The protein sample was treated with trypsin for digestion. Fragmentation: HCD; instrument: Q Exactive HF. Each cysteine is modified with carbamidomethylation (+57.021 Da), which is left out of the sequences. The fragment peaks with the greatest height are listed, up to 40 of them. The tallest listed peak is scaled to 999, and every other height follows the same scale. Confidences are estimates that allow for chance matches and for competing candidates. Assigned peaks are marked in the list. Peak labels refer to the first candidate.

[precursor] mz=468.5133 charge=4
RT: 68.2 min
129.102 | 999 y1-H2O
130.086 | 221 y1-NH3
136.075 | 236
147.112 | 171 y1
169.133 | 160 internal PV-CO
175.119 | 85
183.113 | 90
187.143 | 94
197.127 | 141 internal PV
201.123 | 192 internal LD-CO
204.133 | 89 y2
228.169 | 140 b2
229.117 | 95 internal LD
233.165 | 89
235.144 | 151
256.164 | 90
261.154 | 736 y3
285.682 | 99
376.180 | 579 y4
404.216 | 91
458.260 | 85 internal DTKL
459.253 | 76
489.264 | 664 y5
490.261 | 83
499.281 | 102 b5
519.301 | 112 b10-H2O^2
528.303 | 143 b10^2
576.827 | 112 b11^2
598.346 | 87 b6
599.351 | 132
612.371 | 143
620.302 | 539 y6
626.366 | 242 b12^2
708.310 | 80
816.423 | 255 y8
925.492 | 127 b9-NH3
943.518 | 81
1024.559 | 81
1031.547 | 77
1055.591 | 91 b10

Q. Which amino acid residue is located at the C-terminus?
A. Lysine, i.e. K.

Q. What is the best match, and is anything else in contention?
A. VKVN[Deamidated]GVDTKLPVMLDGGK
Match confidence: 95%
Could also be: -

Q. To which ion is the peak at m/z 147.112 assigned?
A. m/z 147.112 is assigned as y1, that is, the last residue (K), charge 1+.

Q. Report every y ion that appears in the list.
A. y1, y2, y3, y4, y5, y6 and y8.